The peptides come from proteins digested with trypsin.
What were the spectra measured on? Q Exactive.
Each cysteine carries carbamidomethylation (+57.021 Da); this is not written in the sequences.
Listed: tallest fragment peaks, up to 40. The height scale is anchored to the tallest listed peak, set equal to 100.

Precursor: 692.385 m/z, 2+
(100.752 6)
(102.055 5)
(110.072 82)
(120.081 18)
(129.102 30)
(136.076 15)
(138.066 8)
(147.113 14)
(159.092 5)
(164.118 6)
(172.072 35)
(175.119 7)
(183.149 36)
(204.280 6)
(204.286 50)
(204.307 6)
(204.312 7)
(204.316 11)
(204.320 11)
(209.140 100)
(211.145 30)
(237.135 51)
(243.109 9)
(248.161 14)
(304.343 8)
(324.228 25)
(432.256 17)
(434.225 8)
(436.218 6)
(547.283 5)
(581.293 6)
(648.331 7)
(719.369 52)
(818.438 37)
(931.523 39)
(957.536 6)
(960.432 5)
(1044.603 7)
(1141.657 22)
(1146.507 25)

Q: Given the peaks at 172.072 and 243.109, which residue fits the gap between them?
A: The spacing comes out at 71.037. That corresponds to alanine (A), residue mass 71.037.

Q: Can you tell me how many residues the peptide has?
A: Residues: 14.

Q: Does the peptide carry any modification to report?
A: No, none.

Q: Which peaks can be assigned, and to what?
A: b2 = 172.072, y1 = 175.119, b3 = 243.109, internal-PIL = 324.228, y4 = 432.256, b5-NH3 = 436.218, y5 = 547.283, y6 = 648.331, y7 = 719.369, y8 = 818.438, y9 = 931.523, y10 = 1044.603, y11 = 1141.657

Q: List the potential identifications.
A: GNAPILVATDVASR (very high, 99%)
Probable co-eluting peptide: HVWDYTFGETK [z=2] - y1 = 147.113, b2 = 237.135, y2 = 248.161, y4 = 434.225, y5 = 581.293, y8 = 960.432, y9 = 1146.507